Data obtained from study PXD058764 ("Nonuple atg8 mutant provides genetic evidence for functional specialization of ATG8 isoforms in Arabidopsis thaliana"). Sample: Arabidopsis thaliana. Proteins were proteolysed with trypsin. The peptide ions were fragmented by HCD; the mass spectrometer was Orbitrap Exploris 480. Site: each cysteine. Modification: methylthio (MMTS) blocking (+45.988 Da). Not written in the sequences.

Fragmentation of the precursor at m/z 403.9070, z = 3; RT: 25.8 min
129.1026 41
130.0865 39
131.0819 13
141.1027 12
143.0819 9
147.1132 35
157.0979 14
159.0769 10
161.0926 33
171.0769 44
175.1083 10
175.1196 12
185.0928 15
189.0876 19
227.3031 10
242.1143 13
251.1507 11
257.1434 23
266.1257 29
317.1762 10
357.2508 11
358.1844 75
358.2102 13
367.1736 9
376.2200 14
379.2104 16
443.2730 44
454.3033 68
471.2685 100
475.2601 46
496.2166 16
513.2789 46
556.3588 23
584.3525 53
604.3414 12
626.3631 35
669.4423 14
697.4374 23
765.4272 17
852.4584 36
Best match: RSNLLIHQTK, high, 99%
Modified residues: none
Elemental formula: C52H92N18O15
Monoisotopic mass: 1208.6990 Da
Mass error: +0.2 ppm
Backbone bonds with an ion: 6 of 9
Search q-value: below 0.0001
Neutral mass: 1208.699 Da
Order not shown by the fragments: R1-N3, Q8-T9
Identified fragments:
147.1132	y1
376.2200	y3
513.2789	y4
257.1434	y4^2
626.3631	y5
358.1844	b3
471.2685	b4
584.3525	b5
697.4374	b6
129.1026	y1-H2O
130.0865	y1-NH3
358.2102	y3-H2O
443.2730	a4
556.3588	a5
669.4423	a6
251.1507	IH internal
266.1257	HQ internal
367.1736	HQT internal
379.2104	IHQ internal
454.3033	NLLI internal